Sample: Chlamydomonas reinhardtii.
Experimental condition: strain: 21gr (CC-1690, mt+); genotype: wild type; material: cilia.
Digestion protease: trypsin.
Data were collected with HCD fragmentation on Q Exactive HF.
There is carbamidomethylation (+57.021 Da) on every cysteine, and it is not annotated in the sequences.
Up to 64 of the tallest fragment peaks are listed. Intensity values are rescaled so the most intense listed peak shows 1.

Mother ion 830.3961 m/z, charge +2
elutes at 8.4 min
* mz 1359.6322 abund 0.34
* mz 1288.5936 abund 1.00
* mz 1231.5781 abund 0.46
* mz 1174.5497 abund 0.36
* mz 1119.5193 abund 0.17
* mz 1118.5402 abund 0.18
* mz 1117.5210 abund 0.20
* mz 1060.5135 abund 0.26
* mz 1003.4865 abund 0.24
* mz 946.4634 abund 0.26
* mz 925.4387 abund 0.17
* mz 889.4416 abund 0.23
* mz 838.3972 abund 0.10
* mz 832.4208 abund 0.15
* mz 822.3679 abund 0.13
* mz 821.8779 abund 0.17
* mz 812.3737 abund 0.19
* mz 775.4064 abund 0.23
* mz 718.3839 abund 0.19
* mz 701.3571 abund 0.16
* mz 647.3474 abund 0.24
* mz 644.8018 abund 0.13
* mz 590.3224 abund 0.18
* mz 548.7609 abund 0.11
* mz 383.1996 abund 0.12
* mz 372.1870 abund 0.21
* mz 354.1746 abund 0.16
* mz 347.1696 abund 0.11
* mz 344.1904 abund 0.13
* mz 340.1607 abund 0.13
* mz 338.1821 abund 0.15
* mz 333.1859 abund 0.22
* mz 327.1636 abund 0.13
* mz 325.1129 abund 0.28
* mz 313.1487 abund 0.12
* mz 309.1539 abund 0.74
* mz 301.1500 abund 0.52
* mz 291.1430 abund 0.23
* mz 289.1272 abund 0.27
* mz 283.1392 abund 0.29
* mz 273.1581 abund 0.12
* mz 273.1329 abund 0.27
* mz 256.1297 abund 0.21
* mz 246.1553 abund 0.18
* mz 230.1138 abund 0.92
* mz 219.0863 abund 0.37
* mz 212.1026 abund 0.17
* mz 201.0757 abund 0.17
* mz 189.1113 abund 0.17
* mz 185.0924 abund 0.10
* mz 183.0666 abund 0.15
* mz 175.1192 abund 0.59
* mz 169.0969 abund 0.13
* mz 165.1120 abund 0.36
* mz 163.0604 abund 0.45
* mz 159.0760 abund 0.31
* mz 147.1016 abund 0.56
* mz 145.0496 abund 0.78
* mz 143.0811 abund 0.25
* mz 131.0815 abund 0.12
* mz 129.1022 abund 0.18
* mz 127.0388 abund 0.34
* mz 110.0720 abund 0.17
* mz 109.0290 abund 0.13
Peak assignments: 175.12 = y_1 +R, 246.16 = y_2 +A, 333.19 = y_3 +S, 590.32 = y_6 +GSL, 647.35 = y_7 +G, 718.38 = y_8 +A, 775.41 = y_9 +G, 832.42 = y_10 +G, 889.44 = y_11 +G, 946.46 = y_12 +G, 1003.49 = y_13 +G, 1060.51 = y_14 +G, 1117.52 = y_15 +G, 1174.55 = y_16 +G, 1231.58 = y_17 +G, 1288.59 = y_18 +G, 644.80 = y_18++, 1359.63 = y_19 +A, 159.08 = b_2 +SA, 230.11 = b_3 +A, 301.15 = b_4 +A, 372.19 = b_5 +A, 701.36 = y_8-NH3, 212.10 = b_3-H2O, 283.14 = b_4-H2O, 354.17 = b_5-H2O, 131.08 = a_2, 344.19 = a_5, 821.88 = parent-NH3++, 143.08 = internal AA
Proposed sequence: SAAAAGGGGGGGGGGAGGSLSAR, very strong
Modifications: none; Chemical formula: C63H106N26O27; Theoretical neutral mass: 1658.7721 Da; Mass error: +3.4 ppm; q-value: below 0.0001; Protein match: TOG domain-containing protein (CHLRE_06g278219v5, A0A2K3DP87); Species: Chlamydomonas reinhardtii; Residues whose order the peaks leave open: S1-A2, G18-L20